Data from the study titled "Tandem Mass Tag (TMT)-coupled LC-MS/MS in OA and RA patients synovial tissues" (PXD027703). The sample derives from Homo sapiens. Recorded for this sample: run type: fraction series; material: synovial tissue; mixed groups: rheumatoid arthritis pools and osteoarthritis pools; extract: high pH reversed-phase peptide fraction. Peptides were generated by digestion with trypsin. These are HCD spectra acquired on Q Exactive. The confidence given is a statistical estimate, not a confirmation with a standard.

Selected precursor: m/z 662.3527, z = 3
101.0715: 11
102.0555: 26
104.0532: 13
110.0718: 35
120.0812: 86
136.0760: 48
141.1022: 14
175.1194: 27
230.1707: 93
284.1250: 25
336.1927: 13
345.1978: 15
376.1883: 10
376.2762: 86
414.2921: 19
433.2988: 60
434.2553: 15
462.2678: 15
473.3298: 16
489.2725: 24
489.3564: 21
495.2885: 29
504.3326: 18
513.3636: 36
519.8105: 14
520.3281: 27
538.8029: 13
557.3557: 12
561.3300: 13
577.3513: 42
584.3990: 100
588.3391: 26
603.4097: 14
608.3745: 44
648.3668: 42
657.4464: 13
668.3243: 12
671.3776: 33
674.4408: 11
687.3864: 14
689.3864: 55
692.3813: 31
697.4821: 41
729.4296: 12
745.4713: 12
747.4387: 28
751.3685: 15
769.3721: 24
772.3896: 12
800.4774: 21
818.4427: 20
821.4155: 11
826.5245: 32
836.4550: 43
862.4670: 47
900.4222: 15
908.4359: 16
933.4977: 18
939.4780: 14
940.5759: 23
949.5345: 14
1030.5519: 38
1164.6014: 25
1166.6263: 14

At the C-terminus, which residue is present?
Residue: lysine (K).

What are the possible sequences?
[TMT6plex]-C[Carbamidomethyl]VVTFLQSEDGSGK[TMT6plex]
Certainty: near certain

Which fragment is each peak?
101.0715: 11 imm. Q
102.0555: 26 imm. E
104.0532: 13 n/a
110.0718: 35 n/a
120.0812: 86 imm. F
136.0760: 48 n/a
141.1022: 14 n/a
175.1194: 27 n/a
230.1707: 93 cleaved tag
284.1250: 25 n/a
336.1927: 13 n/a
345.1978: 15 n/a
376.1883: 10 n/a
376.2762: 86 y1
414.2921: 19 n/a
433.2988: 60 y2
434.2553: 15 n/a
462.2678: 15 n/a
473.3298: 16 n/a
489.2725: 24 b2
489.3564: 21 n/a
495.2885: 29 n/a
504.3326: 18 n/a
513.3636: 36 n/a
519.8105: 14 n/a
520.3281: 27 y3
538.8029: 13 n/a
557.3557: 12 n/a
561.3300: 13 n/a
577.3513: 42 y4
584.3990: 100 n/a
588.3391: 26 b3
603.4097: 14 n/a
608.3745: 44 n/a
648.3668: 42 n/a
657.4464: 13 n/a
668.3243: 12 n/a
671.3776: 33 b4-H2O
674.4408: 11 n/a
687.3864: 14 n/a
689.3864: 55 b4
692.3813: 31 y5
697.4821: 41 n/a
729.4296: 12 n/a
745.4713: 12 n/a
747.4387: 28 n/a
751.3685: 15 n/a
769.3721: 24 n/a
772.3896: 12 n/a
800.4774: 21 n/a
818.4427: 20 b5-H2O
821.4155: 11 y6
826.5245: 32 n/a
836.4550: 43 b5
862.4670: 47 n/a
900.4222: 15 n/a
908.4359: 16 n/a
933.4977: 18 n/a
939.4780: 14 n/a
940.5759: 23 n/a
949.5345: 14 b6
1030.5519: 38 n/a
1164.6014: 25 n/a
1166.6263: 14 n/a